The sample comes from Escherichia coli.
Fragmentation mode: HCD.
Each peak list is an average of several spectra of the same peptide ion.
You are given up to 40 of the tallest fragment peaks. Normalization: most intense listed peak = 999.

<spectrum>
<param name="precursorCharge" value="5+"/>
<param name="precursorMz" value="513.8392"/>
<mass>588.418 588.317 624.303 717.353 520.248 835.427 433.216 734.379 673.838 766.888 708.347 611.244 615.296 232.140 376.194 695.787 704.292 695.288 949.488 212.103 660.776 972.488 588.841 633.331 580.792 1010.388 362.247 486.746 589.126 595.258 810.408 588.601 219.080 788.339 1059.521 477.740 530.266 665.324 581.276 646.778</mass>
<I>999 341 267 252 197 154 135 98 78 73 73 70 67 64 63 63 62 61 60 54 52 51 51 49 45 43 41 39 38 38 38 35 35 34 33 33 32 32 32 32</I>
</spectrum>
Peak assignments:
212.103,int PN
219.080,b2
376.194,y4
433.216,y5
477.740,y10-H2O++
486.746,y10++
520.248,y6
530.266,y11++
580.792,y12++
615.296,y13-H2O++
624.303,y13++
633.331,y7
665.324,y14-NH3++
673.838,y14++
708.347,y15-H2O++
717.353,y15++
734.379,y8
766.888,y16++
810.408,y17++
835.427,y9
972.488,y10
1059.521,y11
Top hit: MSGEC(+57.02)APNVSVSVSTSHTTISGGGSR, 0.99
Modified residues: carbamidomethylation on C5
Chemical formula: C101H169N33O41S2
Monoisotopic mass: 2564.1595 Da
Bond coverage: 15 of 25